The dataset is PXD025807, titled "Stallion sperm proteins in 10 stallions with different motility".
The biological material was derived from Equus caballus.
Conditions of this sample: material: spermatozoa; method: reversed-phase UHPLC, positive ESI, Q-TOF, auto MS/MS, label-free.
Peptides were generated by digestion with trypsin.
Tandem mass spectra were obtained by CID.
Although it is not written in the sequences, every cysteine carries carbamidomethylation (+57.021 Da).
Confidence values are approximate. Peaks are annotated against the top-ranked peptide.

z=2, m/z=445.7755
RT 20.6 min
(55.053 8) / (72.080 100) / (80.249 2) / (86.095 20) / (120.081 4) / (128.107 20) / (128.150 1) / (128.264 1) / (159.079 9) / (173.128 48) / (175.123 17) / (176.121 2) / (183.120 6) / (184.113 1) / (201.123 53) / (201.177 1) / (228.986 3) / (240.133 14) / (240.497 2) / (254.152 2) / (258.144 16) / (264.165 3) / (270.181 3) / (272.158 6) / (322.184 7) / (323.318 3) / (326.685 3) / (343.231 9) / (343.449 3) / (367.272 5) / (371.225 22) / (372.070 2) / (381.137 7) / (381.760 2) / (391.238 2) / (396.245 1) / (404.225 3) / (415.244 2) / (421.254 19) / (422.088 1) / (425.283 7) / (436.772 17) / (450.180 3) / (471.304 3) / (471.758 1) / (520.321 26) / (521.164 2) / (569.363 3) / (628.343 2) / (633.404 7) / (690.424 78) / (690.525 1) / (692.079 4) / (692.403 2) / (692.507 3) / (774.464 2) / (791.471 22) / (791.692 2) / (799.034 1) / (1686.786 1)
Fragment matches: 322.184 [y2], 421.254 [y3], 520.321 [y4], 633.404 [y5], 690.424 [y6], 791.471 [y7], 396.245 [y7^2], 201.123 [b2], 258.144 [b3], 371.225 [b4], 569.363 [b6], 404.225 [y3-NH3], 240.133 [b3-H2O], 173.128 [a2], 343.231 [a4], 436.772 [prec-H2O^2], 270.181 [internal GLV], 272.158 [internal TGL], 72.080 [immonium V], 86.095 [immonium L/I], 120.081 [immonium F]
ID: VTGLVVFR, 0.99
Mods: none; Molecular formula: C42H71N11O10; Matched intensity: 77%; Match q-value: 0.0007; Organism: Equus caballus; Order not shown by the fragments: F7-R8